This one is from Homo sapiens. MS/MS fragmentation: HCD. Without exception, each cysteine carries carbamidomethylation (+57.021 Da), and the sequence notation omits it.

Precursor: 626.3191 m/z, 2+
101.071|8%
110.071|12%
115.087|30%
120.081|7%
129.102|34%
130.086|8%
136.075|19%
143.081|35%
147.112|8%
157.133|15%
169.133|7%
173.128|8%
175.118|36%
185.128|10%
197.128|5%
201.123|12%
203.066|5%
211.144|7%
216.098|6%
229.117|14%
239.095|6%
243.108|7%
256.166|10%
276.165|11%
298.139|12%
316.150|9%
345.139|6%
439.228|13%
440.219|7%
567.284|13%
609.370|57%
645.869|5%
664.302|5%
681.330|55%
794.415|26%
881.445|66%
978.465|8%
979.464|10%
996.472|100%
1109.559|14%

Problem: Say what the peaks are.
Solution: 996.472: y8, 881.445: y7, 681.330: y5, 175.118: y1, 143.081: b2, 115.087: a2, 794.415: y6, 136.075: immonium Y, 157.133: internal-AI-CO, 1109.559: y9, 229.117: internal-ID, 567.284: y4, 439.228: y3, 201.123: internal-SL, 298.139: internal-IDS-H2O, 276.165: y2, 256.166: b3, 185.128: internal-AI, 316.150: internal-IDS, 978.465: y8-H2O, 173.128: internal-SL-CO, 101.071: immonium Q, 440.219: b5-H2O, 243.108: internal-NQ, 664.302: y5-NH3, 203.066: internal-DS

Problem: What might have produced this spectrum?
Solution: AAIDSLNQYTR, very strong

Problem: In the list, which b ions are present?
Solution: b2 and b3.